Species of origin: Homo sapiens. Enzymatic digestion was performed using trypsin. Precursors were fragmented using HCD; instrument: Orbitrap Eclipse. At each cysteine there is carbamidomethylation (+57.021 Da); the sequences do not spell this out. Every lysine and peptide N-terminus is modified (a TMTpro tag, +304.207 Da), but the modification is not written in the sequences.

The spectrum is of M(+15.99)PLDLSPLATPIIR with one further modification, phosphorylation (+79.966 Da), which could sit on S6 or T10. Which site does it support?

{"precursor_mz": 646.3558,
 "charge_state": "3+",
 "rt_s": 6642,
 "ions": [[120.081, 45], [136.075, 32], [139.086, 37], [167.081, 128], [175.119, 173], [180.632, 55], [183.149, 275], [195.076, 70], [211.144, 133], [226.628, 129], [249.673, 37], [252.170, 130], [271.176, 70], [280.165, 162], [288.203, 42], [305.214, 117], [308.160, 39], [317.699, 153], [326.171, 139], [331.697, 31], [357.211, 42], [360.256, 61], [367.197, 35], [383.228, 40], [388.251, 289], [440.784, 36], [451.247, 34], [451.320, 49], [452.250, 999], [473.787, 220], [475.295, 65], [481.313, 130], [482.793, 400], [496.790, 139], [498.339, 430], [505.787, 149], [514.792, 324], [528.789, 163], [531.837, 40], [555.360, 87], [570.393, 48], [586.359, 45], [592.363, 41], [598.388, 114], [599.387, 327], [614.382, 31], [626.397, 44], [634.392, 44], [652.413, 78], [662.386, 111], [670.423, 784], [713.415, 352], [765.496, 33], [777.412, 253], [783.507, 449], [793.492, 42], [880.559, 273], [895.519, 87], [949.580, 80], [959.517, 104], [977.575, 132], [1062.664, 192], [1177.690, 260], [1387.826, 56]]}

Ion(s) y5 at 599.387, y6 at 670.423 and y7 at 783.507: match for S6, no match for T10. Modified at S6: M(+15.99)PLDLS(+79.97)PLATPIIR.

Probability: 0.99
Marked peaks: 175.12 -> y1 | 288.20 -> y2 | 498.34 -> y4 | 249.67 -> y4(2+) | 599.39 -> y5 | 670.42 -> y6 | 783.51 -> y7 | 880.56 -> y8 | 440.78 -> y8(2+) | 452.25 -> b1 | 662.39 -> b3 | 777.41 -> b4 | 271.18 -> y2-NH3 | 481.31 -> y4-NH3 | 652.41 -> y6-H2O | 765.50 -> y7-H2O | 949.58 -> y9-H3PO4 | 475.30 -> y9-H3PO4(2+) | 1062.66 -> y10-H3PO4 | 531.84 -> y10-H3PO4(2+) | 1177.69 -> y11-H3PO4 | 1387.83 -> y13-H3PO4 | 598.39 -> b3-CH4SO | 713.42 -> b4-CH4SO | 959.52 -> b6-H3PO4 | 634.39 -> a3 | 183.15 -> int. PL-CO | 211.14 -> int. PL | 326.17 -> int. PLD | 383.23 -> int. PLAT | 305.21 -> intact tag